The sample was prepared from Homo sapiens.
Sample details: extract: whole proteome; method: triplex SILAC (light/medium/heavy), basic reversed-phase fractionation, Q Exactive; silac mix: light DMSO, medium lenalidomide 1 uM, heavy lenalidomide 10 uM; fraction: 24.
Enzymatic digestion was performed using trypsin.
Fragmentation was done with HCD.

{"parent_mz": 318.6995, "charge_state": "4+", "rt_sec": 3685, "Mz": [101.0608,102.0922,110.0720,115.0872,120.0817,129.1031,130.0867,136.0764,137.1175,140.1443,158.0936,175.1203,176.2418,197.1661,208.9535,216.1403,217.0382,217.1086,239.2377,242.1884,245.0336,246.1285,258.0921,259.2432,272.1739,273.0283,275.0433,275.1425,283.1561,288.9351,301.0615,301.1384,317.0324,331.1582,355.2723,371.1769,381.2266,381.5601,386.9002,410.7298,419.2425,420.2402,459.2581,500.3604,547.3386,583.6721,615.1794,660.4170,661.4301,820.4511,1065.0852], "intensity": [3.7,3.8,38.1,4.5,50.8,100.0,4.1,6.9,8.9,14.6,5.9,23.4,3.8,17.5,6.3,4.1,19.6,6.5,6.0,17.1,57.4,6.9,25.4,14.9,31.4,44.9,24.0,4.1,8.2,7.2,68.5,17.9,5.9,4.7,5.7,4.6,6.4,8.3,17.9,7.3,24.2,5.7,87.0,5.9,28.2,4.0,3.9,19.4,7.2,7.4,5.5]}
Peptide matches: {"LKIPC(cam)IKFPR": "99%"}
Modifications: carbamidomethylation on C5
Calculated mass: 1270.7584 Da
Error: +8.2 ppm
Share of listed intensity explained: 36%
Cleavages seen: 9 of 9
Source protein: A-kinase anchor protein 5 (AKAP5, P24588)
Protein's organism: Homo sapiens
Observed mass: 1270.769 Da
Peak annotations: {"120.08": "imm. F", "158.09": "y1-NH3", "175.12": "y1", "242.19": "b2", "272.17": "y2", "355.27": "b3", "371.18": "internal IPC(cam)", "386.90": "y9(3+)", "410.73": "y6(2+)", "419.24": "y3", "459.26": "y7(2+)", "547.34": "y4", "660.42": "y5", "820.45": "y6"}